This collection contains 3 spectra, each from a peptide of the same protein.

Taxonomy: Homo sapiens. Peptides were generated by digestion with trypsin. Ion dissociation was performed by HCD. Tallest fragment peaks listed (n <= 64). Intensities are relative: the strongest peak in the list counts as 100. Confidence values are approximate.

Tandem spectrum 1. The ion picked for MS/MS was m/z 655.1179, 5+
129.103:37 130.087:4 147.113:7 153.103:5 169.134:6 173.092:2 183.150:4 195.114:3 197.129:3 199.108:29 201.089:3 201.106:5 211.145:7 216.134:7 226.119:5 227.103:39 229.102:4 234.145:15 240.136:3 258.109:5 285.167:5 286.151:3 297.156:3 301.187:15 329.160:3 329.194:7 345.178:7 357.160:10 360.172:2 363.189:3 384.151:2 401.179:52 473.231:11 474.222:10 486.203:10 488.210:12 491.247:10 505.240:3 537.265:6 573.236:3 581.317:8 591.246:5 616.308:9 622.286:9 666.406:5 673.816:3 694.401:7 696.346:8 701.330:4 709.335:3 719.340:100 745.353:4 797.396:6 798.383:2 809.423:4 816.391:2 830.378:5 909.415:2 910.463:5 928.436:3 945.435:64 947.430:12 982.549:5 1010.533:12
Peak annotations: 129.10 = y1-H2O, 130.09 = y1-NH3, 147.11 = y1, 173.09 = y3-H2O 2+, 183.15 = int. LP-CO, 199.11 = int. PE-CO, 201.09 = int. EA, 201.11 = int. PM-CO, 211.15 = int. LP, 216.13 = y2-H2O, 226.12 = int. PQ, 227.10 = int. PE, 229.10 = int. PM, 234.15 = y2, 258.11 = int. QE, 285.17 = int. GAR, 286.15 = b2, 297.16 = int. PQA, 345.18 = y3-H2O, 357.16 = int. PMQ, 360.17 = y6 2+, 363.19 = y3, 384.15 = b3-NH3, 401.18 = b3, 473.23 = b13 3+, 474.22 = y4-NH3, 486.20 = int. EPMQ, 488.21 = b4, 491.25 = y4, 537.27 = b9 2+, 573.24 = int. PMQES, 616.31 = b5, 622.29 = y5, 673.82 = b12 2+, 701.33 = y6-H2O, 709.34 = b13 2+, 719.34 = y6, 745.35 = b6, 798.38 = b7-H2O, 816.39 = b7, 830.38 = y7-H2O, 945.44 = b8
Likeliest peptide: REDSKEAEKSGEATDGARPQALPEPMQESK (secure)

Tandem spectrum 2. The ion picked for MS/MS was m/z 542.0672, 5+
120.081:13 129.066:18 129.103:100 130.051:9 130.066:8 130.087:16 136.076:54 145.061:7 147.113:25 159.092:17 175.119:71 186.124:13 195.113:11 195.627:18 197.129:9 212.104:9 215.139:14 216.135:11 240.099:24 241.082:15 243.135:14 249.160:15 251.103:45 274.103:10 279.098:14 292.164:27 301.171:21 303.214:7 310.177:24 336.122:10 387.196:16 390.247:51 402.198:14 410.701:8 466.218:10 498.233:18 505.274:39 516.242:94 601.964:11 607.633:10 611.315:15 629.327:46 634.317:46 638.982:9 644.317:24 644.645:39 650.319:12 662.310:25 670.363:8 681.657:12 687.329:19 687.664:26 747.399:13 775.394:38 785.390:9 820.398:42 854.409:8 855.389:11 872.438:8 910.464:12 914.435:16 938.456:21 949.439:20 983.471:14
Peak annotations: 159.09 = immonium W, 175.12 = y1, 195.63 = y3 2+, 274.10 = int. SGE, 303.21 = y2, 387.20 = b5, 390.25 = y3, 402.20 = int. KSGE, 410.70 = y6 2+, 466.22 = y7-H2O 2+, 498.23 = b6-H2O, 505.27 = y4, 516.24 = b6, 607.63 = y14 3+, 611.32 = b7-H2O, 629.33 = b7, 634.32 = y5, 650.32 = y15 3+, 820.40 = y6, 949.44 = y7
Likeliest peptide: GGKSGELEQEEERLSKEWEDSKR (secure)

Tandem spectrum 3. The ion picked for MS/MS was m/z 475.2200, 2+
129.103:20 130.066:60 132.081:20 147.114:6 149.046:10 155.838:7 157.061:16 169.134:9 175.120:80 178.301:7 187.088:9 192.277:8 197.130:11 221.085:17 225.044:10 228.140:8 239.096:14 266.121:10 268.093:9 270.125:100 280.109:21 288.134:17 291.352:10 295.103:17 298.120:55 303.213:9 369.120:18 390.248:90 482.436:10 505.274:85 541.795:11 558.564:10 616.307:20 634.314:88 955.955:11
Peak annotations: 175.12 = y1, 288.13 = a2, 298.12 = b2-H2O, 303.21 = y2, 390.25 = y3, 505.27 = y4, 616.31 = y5-H2O, 634.31 = y5
Likeliest peptide: EWEDSKR (probable)

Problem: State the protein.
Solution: Chromogranin-A (CHGA, P10645).

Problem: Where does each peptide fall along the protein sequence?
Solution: REDSKEAEKSGEATDGARPQALPEPMQESK (133-162), GGKSGELEQEEERLSKEWEDSKR (319-341), EWEDSKR (335-341).

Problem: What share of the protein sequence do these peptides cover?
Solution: They cover 53 of 457 residues (12%).